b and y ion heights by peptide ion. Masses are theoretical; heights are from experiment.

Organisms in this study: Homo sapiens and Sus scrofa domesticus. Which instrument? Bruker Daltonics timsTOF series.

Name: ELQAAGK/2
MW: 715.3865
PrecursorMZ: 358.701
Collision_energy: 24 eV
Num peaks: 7
204.134 91 y2
275.171 69 y3
346.208 100 y4
371.193 55 b3
442.230 30 b4
474.267 87 y5
587.351 48 y6

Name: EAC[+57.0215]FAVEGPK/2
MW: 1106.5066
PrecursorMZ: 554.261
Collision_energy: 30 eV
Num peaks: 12
244.166 4 y2
301.187 26 y3
361.118 7 b3
430.230 25 y4
508.186 6 b4
529.298 43 y5
579.223 10 b5
600.335 100 y6
678.292 8 b6
747.404 69 y7
907.434 11 y8
978.471 9 y9

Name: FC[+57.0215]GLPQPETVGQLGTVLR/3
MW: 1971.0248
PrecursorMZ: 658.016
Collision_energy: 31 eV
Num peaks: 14
329.716 43 y6++
478.212 26 b4
488.319 58 y4
545.341 61 y5
635.362 79 y12++
658.425 100 y6
703.323 80 b6
786.483 32 y7
843.505 54 y8
929.419 36 b8
942.573 27 y9
1030.466 45 b9
1043.621 43 y10
1172.663 50 y11

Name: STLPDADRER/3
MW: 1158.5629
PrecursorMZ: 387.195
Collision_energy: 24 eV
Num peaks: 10
230.635 26 y3++
304.162 25 y2
323.667 46 y5++
381.180 39 y6++
429.707 100 y7++
460.263 30 y3
486.249 31 y8++
536.773 27 y9++
646.327 22 y5
761.354 27 y6

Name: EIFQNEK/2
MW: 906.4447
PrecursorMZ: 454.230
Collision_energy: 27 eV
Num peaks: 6
390.198 70 y3
390.202 88 b3
518.257 60 y4
518.261 38 b4
665.325 100 y5
778.409 37 y6

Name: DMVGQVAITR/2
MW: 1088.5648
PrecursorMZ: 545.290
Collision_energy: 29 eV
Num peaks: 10
247.075 72 b2
346.143 61 b3
389.251 56 y3
460.288 19 y4
531.223 49 b5
559.356 100 y5
630.292 46 b6
687.415 28 y6
744.436 92 y7
843.505 17 y8

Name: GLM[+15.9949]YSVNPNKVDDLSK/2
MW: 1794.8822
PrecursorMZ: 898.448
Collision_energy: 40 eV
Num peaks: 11
318.148 100 b3
347.229 57 y3
462.256 13 y4
667.312 49 b6
676.351 81 y6
1015.542 31 y9
1129.585 84 y10
1219.614 94 b11
1228.653 51 y11
1315.685 29 y12
1649.784 40 b15

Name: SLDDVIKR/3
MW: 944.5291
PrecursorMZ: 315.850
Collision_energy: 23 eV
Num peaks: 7
303.214 54 y2
315.700 27 y5++
373.214 29 y6++
416.298 95 y3
515.366 100 y4
630.393 54 y5
745.420 75 y6

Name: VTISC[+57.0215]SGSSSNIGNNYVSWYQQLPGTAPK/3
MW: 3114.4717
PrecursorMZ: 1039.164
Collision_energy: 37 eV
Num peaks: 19
244.166 51 y2
401.239 58 b4
470.267 58 y9++
473.272 66 y5
551.798 47 y10++
570.325 100 y6
648.302 18 b6
683.409 47 y7
688.354 56 y12++
811.467 38 y8
879.388 56 b9
939.526 81 y9
961.973 24 y17++
966.420 51 b10
1102.589 55 y10
1193.547 55 b12
1250.568 23 b13
1375.700 45 y12
1474.769 48 y13